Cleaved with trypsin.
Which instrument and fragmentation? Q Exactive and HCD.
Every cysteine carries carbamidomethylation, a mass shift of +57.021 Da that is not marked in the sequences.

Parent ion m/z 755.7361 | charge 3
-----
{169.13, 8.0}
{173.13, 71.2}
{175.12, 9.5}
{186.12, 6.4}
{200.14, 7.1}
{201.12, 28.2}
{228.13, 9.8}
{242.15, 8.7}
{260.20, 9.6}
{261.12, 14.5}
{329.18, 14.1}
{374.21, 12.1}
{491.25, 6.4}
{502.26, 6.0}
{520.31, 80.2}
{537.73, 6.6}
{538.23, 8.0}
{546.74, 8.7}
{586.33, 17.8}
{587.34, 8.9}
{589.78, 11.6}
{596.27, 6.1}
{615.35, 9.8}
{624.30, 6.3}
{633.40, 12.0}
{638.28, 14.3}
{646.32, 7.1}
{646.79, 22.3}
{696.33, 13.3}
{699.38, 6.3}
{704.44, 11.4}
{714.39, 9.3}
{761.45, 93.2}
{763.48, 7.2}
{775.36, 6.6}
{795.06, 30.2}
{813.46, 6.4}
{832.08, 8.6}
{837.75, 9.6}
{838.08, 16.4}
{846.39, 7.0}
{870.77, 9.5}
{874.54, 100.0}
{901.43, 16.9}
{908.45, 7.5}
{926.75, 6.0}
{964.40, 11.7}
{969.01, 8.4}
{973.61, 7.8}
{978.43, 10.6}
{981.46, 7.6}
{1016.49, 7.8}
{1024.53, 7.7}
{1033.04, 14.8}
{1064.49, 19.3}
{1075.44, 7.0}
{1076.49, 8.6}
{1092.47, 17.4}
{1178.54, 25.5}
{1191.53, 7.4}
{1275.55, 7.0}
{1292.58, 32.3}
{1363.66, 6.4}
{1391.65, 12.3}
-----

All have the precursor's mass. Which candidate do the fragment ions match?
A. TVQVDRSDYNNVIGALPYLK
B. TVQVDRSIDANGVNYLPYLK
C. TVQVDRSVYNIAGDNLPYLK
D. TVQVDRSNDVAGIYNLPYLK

Candidate A.

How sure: firm
Assignments: {"173.13": "a2", "200.14": "internal VQ-CO", "201.12": "b2", "228.13": "internal VQ", "242.15": "internal IGA", "260.20": "y2", "261.12": "internal PY", "329.18": "b3", "374.21": "internal LPY", "520.31": "y4", "589.78": "b10++", "633.40": "y5", "638.28": "b11-NH3++", "646.79": "b11++", "696.33": "b12++", "704.44": "y6", "761.45": "y7", "874.54": "y8", "901.43": "b8", "969.01": "y17++", "973.61": "y9", "1033.04": "y18++", "1064.49": "b9", "1178.54": "b10", "1275.55": "b11-NH3", "1292.58": "b11", "1363.66": "a12", "1391.65": "b12"}